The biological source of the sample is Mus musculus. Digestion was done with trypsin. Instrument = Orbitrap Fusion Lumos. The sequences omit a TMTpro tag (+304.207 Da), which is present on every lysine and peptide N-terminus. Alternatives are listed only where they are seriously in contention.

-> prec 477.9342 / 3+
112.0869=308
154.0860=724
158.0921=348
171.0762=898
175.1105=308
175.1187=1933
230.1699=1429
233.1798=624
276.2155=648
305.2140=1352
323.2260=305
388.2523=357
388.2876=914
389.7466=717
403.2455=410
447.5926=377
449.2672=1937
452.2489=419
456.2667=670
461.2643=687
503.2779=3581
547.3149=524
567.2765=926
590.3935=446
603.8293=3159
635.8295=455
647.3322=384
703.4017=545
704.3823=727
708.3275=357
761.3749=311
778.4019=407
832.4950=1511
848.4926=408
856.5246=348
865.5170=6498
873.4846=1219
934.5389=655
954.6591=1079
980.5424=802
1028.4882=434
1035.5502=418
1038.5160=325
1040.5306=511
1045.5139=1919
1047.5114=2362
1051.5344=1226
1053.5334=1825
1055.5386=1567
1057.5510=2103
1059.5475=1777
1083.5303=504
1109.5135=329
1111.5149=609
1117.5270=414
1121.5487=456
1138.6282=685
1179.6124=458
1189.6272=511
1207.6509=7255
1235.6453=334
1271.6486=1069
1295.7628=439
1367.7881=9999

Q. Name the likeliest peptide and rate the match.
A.
* M(+15.99)DSGNKR	very likely

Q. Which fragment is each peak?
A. 112.0869: imm R-NH3, 158.0921: y1-NH3+, 175.1187: y1+, 305.2140: whole tag, 389.7466: y4++, 452.2489: b1+, 503.2779: b2-CH4SO+, 567.2765: b2+, 590.3935: y2-NH3+, 647.3322: b4-CH4SO+, 761.3749: b5-CH4SO+, 848.4926: y5-NH3+, 865.5170: y5+, 980.5424: y6+

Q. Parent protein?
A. Exocyst complex component 3 (Exoc3, Q6KAR6), residues 172 to 178.

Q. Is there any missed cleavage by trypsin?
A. missed=1; after K6.

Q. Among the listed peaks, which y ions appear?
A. y1, y4, y5 and y6.

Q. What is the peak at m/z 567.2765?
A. For m/z 567.2765, the assignment is b2+: the first 2 residues (MD), charge 1+.